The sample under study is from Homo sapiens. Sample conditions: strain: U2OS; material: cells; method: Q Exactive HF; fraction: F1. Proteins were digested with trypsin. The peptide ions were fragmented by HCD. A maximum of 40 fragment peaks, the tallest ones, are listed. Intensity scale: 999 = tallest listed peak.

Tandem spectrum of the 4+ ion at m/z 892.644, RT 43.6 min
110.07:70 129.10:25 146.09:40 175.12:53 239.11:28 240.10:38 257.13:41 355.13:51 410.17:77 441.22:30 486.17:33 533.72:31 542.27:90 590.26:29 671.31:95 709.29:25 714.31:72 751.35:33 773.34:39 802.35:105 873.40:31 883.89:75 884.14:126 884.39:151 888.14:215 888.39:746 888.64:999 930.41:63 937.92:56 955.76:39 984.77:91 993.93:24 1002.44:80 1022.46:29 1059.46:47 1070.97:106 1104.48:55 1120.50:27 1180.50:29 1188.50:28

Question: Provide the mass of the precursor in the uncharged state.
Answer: Taking the proton mass 1.00728 off the m/z and then multiplying by 4 gives 3566.547 Da.

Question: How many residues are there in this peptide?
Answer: 29 residues.

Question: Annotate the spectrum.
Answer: {"y1 +R": 175.12, "y3 +HE": 441.22, "y4 +T": 542.27, "y5 +E": 671.31, "y6 +M": 802.35, "y7 +Q": 930.41, "y8 +E": 1059.46, "y9 +E": 1188.50, "y11++ +ND": 709.29, "y12++ +K": 773.34, "y14++ +TV": 873.40, "y15++ +E": 937.92, "y16++ +E": 1002.44, "y17++ +H": 1070.97, "y18++ +V": 1120.50, "y23+++": 955.76, "y24+++ +S": 984.77, "y25+++ +I": 1022.46, "y27+++ +DM": 1104.48, "b2 +QQ": 257.13, "b12++": 714.31, "y16-NH3++": 993.93, "b2-H2O": 239.11, "b2-NH3": 240.10, "b3-NH3": 355.13, "b4-NH3": 486.17, "b9-H2O++": 533.72, "b10-NH3": 1180.50, "b10-H2O++": 590.26, "prec-H2O++++": 888.14, "prec-NH3++++": 888.39, "immonium H": 110.07, "prec-NH3++++ M+1": 888.64}

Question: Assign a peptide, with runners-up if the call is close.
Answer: QQDMISHDELMVHEETVKNDEEQMETHER (99%)

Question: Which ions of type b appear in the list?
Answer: b2 and b12.

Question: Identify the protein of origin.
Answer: Zinc finger protein 148 (ZNF148, Q9UQR1), residues 71 to 99.

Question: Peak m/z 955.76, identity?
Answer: Identity of m/z 955.76: y23+++ - the last 23 residues (HDELMVHEETVKNDEEQMETHER), charge 3+.

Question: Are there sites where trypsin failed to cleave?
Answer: Cleavage was missed after K18, for a total of 1.